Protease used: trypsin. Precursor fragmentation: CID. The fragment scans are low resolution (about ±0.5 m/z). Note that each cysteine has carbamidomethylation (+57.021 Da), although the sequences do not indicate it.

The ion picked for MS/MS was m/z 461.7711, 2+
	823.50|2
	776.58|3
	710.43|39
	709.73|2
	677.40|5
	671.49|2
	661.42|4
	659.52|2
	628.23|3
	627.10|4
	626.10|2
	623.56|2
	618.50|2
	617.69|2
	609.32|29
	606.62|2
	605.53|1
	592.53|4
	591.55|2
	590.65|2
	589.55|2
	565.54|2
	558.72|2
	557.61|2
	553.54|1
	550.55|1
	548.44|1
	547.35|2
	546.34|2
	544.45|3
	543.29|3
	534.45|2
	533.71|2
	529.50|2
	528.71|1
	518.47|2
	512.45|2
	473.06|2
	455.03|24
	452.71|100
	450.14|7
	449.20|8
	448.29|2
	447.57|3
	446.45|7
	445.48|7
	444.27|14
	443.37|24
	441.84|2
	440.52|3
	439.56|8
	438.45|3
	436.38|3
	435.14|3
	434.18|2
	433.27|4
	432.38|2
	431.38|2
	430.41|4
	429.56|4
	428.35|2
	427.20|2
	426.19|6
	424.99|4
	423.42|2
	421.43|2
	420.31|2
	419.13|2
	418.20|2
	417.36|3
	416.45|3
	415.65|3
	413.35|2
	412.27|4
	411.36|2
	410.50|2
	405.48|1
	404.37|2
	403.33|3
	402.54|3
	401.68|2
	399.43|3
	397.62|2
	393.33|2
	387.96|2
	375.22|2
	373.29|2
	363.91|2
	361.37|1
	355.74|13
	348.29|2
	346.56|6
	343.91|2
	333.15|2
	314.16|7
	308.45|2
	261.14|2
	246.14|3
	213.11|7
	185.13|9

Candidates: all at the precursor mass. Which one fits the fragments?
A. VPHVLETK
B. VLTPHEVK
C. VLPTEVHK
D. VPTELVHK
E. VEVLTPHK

Candidate B: VLTPHEVK.

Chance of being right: 0.99
Peak labels:
246.14,y2
375.22,y3
609.32,y5
710.43,y6
355.74,y6(2+)
213.11,b2
314.16,b3
677.40,b6
393.33,b4-H2O
185.13,a2
452.71,parent-H2O(2+)